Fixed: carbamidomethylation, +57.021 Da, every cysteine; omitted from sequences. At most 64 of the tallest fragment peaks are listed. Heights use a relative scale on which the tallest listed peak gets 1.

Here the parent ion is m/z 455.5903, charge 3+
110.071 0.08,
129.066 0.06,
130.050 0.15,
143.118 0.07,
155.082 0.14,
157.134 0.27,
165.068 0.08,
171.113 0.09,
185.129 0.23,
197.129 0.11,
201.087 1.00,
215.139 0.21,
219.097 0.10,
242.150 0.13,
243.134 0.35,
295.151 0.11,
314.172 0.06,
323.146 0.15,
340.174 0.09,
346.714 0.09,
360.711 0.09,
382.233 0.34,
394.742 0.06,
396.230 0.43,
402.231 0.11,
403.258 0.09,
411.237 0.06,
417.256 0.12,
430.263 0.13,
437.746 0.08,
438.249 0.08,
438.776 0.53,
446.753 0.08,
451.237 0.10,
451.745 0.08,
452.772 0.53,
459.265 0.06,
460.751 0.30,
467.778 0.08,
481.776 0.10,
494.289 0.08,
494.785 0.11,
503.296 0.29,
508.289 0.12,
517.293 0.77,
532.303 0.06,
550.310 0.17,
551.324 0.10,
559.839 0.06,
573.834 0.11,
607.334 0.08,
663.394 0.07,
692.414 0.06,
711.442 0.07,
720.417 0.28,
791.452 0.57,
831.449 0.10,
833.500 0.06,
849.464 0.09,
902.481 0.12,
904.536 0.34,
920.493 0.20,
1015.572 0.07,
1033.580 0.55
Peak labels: y2 +EA 219.10 | b2 +AG 129.07 | b4 +GH 323.15 | b5 +K 451.24 | b6 +V 550.31 | b7 +G 607.33 | b8 +L 720.42 | b8++ 360.71 | b9 +A 791.45 | b9++ 396.23 | b10 +L 904.54 | b10++ 452.77 | b11 +E 1033.58 | b11++ 517.29 | b12++ +L 573.83 | y2-H2O 201.09 | y3-H2O 314.17 | b6-H2O 532.30 | b11-H2O 1015.57 | b11-H2O++ 508.29 | a4 295.15 | int GL-CO 143.12 | int LA-CO 157.13 | int GL 171.11 | int LA 185.13 | int LE-CO 215.14 | int GLA 242.15 | int LE 243.13 | immonium H 110.07
Potential peptides:
* AGGHKVGLALELEA [99%]
Modified residues: none
Chemical formula: C60H101N17O19
Precursor mass error: +2.3 ppm
Share of listed intensity explained: 62%
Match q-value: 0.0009
Organism: Homo sapiens
Order taken from the database: A1-G2, G3-H4, E13-A14

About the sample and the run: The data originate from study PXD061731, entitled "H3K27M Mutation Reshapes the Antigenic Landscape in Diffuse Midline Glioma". This one is from Homo sapiens. Keep in mind that nobody digested this sample with a protease before measuring it. Measured on Orbitrap Exploris 480 (HCD).